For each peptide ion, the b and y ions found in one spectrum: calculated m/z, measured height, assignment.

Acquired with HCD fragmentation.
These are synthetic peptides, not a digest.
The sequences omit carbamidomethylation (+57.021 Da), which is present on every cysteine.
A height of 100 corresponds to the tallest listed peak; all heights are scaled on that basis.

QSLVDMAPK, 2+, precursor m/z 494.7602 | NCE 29
147.1128 (rel. 27) y1 / 216.0979 (rel. 8) b2 / 244.1656 (rel. 97) y2 / 315.2027 (rel. 25) y3 / 329.1819 (rel. 7) b3 / 446.2432 (rel. 44) y4 /
561.2701 (rel. 100) y5 / 660.3385 (rel. 61) y6 / 773.4226 (rel. 35) y7 / 860.4546 (rel. 19) y8

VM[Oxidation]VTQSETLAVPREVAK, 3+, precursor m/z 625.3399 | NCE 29
147.1128 (rel. 10) y1 / 218.1499 (rel. 7) y2 / 247.1111 (rel. 70) b2 / 317.2183 (rel. 3) y3 / 346.1795 (rel. 15) b3 / 350.2110 (rel. 2) y6^2 /
399.7452 (rel. 2) y7^2 / 435.2638 (rel. 3) y8^2 / 447.2272 (rel. 4) b4 / 491.8058 (rel. 3) y9^2 / 542.3297 (rel. 5) y10^2 / 575.2858 (rel. 4) b5 /
606.8510 (rel. 4) y11^2 / 650.3670 (rel. 26) y12^2 / 662.3178 (rel. 1) b6 / 699.4148 (rel. 51) y6 / 714.3963 (rel. 22) y13^2 / 764.9201 (rel. 78) y14^2 /
798.4832 (rel. 17) y7 / 814.4543 (rel. 100) y15^2 / 869.5203 (rel. 26) y8 / 887.9720 (rel. 13) y16^2 / 982.6044 (rel. 11) y9 / 1076.5293 (rel. 1) b10 /
1083.6521 (rel. 11) y10 / 1212.6947 (rel. 3) y11 / 1299.7267 (rel. 9) y12

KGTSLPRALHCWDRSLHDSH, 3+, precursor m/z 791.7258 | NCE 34
156.0768 (rel. 100) y1 / 186.1237 (rel. 5) b2 / 243.1088 (rel. 46) y2 / 287.1714 (rel. 1) b3 / 358.1357 (rel. 13) y3 / 426.2096 (rel. 3) y7^2 /
487.2875 (rel. 3) b5 / 495.1946 (rel. 4) y4 / 531.3143 (rel. 4) b10^2 / 608.2787 (rel. 2) y5 / 611.3297 (rel. 2) b11^2 / 656.7780 (rel. 2) y10^2 /
695.3107 (rel. 1) y6 / 725.3075 (rel. 2) y11^2 / 761.8828 (rel. 3) b13^2 / 839.9333 (rel. 2) b14^2 / 851.4119 (rel. 6) y7 / 883.4494 (rel. 3) b15^2 /
924.5625 (rel. 2) b9 / 939.9914 (rel. 5) b16^2 / 943.9450 (rel. 7) y15^2 / 966.4388 (rel. 3) y8 / 1000.4870 (rel. 5) y16^2 / 1008.5209 (rel. 13) b17^2 /
1044.0031 (rel. 6) y17^2 / 1061.6215 (rel. 3) b10 / 1066.0343 (rel. 49) b18^2 / 1094.5269 (rel. 5) y18^2 / 1109.5503 (rel. 8) b19^2 / 1123.0376 (rel. 16) y19^2 /
1152.5181 (rel. 3) y9

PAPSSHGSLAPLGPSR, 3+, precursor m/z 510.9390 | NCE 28
169.0972 (rel. 30) b2 / 175.1190 (rel. 2) y1 / 289.1401 (rel. 4) b6^2 / 313.6847 (rel. 33) y6^2 / 317.6508 (rel. 3) b7^2 / 349.2032 (rel. 3) y7^2 /
359.2037 (rel. 4) y3 / 361.1668 (rel. 9) b8^2 / 416.2252 (rel. 14) y4 / 417.7089 (rel. 15) b9^2 / 453.2274 (rel. 18) b10^2 / 501.7538 (rel. 6) b11^2 /
529.3093 (rel. 8) y5 / 546.3015 (rel. 3) y11^2 / 558.2958 (rel. 1) b12^2 / 577.2729 (rel. 1) b6 / 586.8066 (rel. 1) b13^2 / 589.8174 (rel. 4) y12^2 /
626.3621 (rel. 48) y6 / 633.3335 (rel. 4) y13^2 / 681.8599 (rel. 100) y14^2 / 697.3992 (rel. 9) y7 / 717.3784 (rel. 19) y15^2 / 721.3264 (rel. 1) b8 /
810.4832 (rel. 4) y8 / 834.4105 (rel. 3) b9 / 897.5153 (rel. 2) y9 / 905.4476 (rel. 9) b10 / 954.5367 (rel. 5) y10

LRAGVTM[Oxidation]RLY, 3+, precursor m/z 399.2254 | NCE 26
182.0812 (rel. 32) y1 / 199.6292 (rel. 3) b4^2 / 249.1634 (rel. 4) b5^2 / 270.1924 (rel. 6) b2 / 295.1652 (rel. 6) y2 / 299.6545 (rel. 2) y4^2 /
299.6872 (rel. 14) b6^2 / 341.2296 (rel. 2) b3 / 350.1783 (rel. 40) y5^2 / 373.2049 (rel. 1) b7^2 / 398.2510 (rel. 86) b4 / 399.7126 (rel. 4) y6^2 /
451.2555 (rel. 74) b8^2 / 451.2664 (rel. 74) y3 / 497.3195 (rel. 100) b5 / 507.7975 (rel. 35) b9^2 / 541.7924 (rel. 6) y9^2 / 598.3018 (rel. 76) y4 /
699.3494 (rel. 64) y5 / 745.4025 (rel. 1) b7

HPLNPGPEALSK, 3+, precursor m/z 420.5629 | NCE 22
147.1128 (rel. 3) y1 / 231.6266 (rel. 1) b4^2 / 234.1448 (rel. 3) y2 / 235.1190 (rel. 8) b2 / 280.1530 (rel. 8) b5^2 / 308.6637 (rel. 13) b6^2 /
322.6843 (rel. 28) y6^2 / 347.2289 (rel. 3) y3 / 348.2030 (rel. 2) b3 / 399.7214 (rel. 32) y8^2 / 418.2660 (rel. 8) y4 / 421.7114 (rel. 1) b8^2 /
457.2299 (rel. 1) b9^2 / 462.2459 (rel. 100) b4 / 547.3086 (rel. 7) y5 / 616.3202 (rel. 11) b6 / 644.3614 (rel. 79) y6 / 701.3828 (rel. 9) y7 /
798.4356 (rel. 2) y8 / 913.4526 (rel. 1) b9

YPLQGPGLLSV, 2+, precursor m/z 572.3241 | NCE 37
118.0863 (rel. 51) y1 / 205.1183 (rel. 100) y2 / 261.1234 (rel. 10) b2 / 374.2074 (rel. 8) b3 / 502.2660 (rel. 14) b4 / 559.2875 (rel. 13) b5 /
713.3617 (rel. 35) b7 / 826.4457 (rel. 34) b8

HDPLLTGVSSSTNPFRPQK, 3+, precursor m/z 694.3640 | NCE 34
147.1128 (rel. 7) y1 / 253.0931 (rel. 100) b2 / 275.1714 (rel. 2) y2 / 288.6606 (rel. 2) b5^2 / 339.1845 (rel. 2) b6^2 / 350.1459 (rel. 1) b3 /
367.6952 (rel. 3) b7^2 / 372.2242 (rel. 17) y3 / 386.7269 (rel. 17) y6^2 / 417.2294 (rel. 7) b8^2 / 443.7483 (rel. 4) y7^2 / 460.7455 (rel. 7) b9^2 /
463.2299 (rel. 14) b4 / 494.2722 (rel. 2) y8^2 / 528.3253 (rel. 7) y4 / 537.7881 (rel. 3) y9^2 / 576.3140 (rel. 17) b5 / 624.8202 (rel. 4) y11^2 /
674.3544 (rel. 1) y12^2 / 675.3937 (rel. 8) y5 / 677.3617 (rel. 7) b6 / 702.8651 (rel. 2) y13^2 / 734.3832 (rel. 31) b7 / 753.3890 (rel. 5) y14^2 /
772.4464 (rel. 61) y6 / 809.9310 (rel. 4) y15^2 / 833.4516 (rel. 13) b8 / 855.4339 (rel. 2) b16^2 / 866.4730 (rel. 2) y16^2 / 886.4894 (rel. 19) y7 /
914.9995 (rel. 18) y17^2 / 920.4836 (rel. 4) b9 / 972.5129 (rel. 3) y18^2 / 987.5370 (rel. 13) y8 / 1007.5156 (rel. 1) b10 / 1074.5691 (rel. 10) y9 /
1094.5476 (rel. 1) b11 / 1161.6011 (rel. 11) y10 / 1195.5953 (rel. 1) b12 / 1248.6332 (rel. 21) y11 / 1309.6383 (rel. 1) b13 / 1347.7015 (rel. 2) y12 /
1404.7230 (rel. 7) y13 / 1505.7706 (rel. 7) y14 / 1618.8547 (rel. 2) y15

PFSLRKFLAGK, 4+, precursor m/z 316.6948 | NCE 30
138.0893 (rel. 2) y3^2 / 147.1128 (rel. 47) y1 / 194.6314 (rel. 1) y4^2 / 204.1343 (rel. 100) y2 / 245.1284 (rel. 8) b2 / 275.1714 (rel. 75) y3 /
292.8412 (rel. 2) b7^3 / 301.1765 (rel. 4) b5^2 / 332.1605 (rel. 3) b3 / 340.5502 (rel. 4) y9^3 / 365.2239 (rel. 4) b6^2 / 388.2554 (rel. 15) y4 /
389.5730 (rel. 3) y10^3 / 410.2636 (rel. 8) y7^2 / 438.7581 (rel. 6) b7^2 / 466.8056 (rel. 11) y8^2 / 495.3002 (rel. 2) b8^2 / 510.3217 (rel. 52) y9^2 /
535.3239 (rel. 3) y5 / 601.3456 (rel. 2) b5 / 663.4188 (rel. 1) y6 / 729.4406 (rel. 7) b6

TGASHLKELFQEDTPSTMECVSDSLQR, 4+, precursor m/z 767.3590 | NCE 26
159.0764 (rel. 1) b2 / 175.1190 (rel. 8) y1 / 303.1775 (rel. 6) y2 / 402.7141 (rel. 2) y7^2 / 416.2616 (rel. 4) y3 / 482.7295 (rel. 8) y8^2 /
503.2936 (rel. 17) y4 / 547.2507 (rel. 2) y9^2 / 567.2885 (rel. 4) b6 / 606.8222 (rel. 3) b11^2 / 618.3206 (rel. 21) y5 / 671.3435 (rel. 3) b12^2 /
701.6615 (rel. 2) b19^3 / 705.3526 (rel. 100) y6 / 728.8570 (rel. 5) b13^2 / 779.3808 (rel. 30) b14^2 / 804.4210 (rel. 31) y7 / 827.9072 (rel. 3) b15^2 /
871.4232 (rel. 12) b16^2 / 921.9471 (rel. 24) b17^2 / 937.5101 (rel. 3) b9 / 964.4517 (rel. 26) y8 / 987.4673 (rel. 12) b18^2 / 1051.9886 (rel. 18) b19^2 /
1084.5786 (rel. 4) b10 / 1093.4943 (rel. 12) y9 / 1132.0039 (rel. 6) b20^2 / 1181.5381 (rel. 2) b21^2 / 1212.6372 (rel. 3) b11 / 1456.7067 (rel. 2) b13 /
1557.7544 (rel. 5) b14

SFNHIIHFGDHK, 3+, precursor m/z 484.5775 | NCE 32
147.1128 (rel. 37) y1 / 235.1077 (rel. 41) b2 / 284.1717 (rel. 100) y2 / 302.1479 (rel. 5) y5^2 / 349.1506 (rel. 2) b3 / 370.6774 (rel. 18) y6^2 /
425.2219 (rel. 33) b7^2 / 427.2194 (rel. 2) y7^2 / 456.2201 (rel. 36) y4 / 483.7614 (rel. 8) y8^2 / 486.2096 (rel. 52) b4 / 498.7561 (rel. 6) b8^2 /
527.2668 (rel. 7) b9^2 / 552.2909 (rel. 30) y9^2 / 584.7803 (rel. 52) b10^2 / 599.2936 (rel. 73) b5 / 603.2885 (rel. 75) y5 / 609.3123 (rel. 40) y10^2 /
653.3098 (rel. 11) b11^2 / 682.8466 (rel. 5) y11^2 / 712.3777 (rel. 58) b6 / 740.3475 (rel. 40) y6 / 849.4366 (rel. 16) b7 / 853.4315 (rel. 48) y7 /
966.5156 (rel. 27) y8 / 996.5050 (rel. 2) b8 / 1168.5535 (rel. 12) b10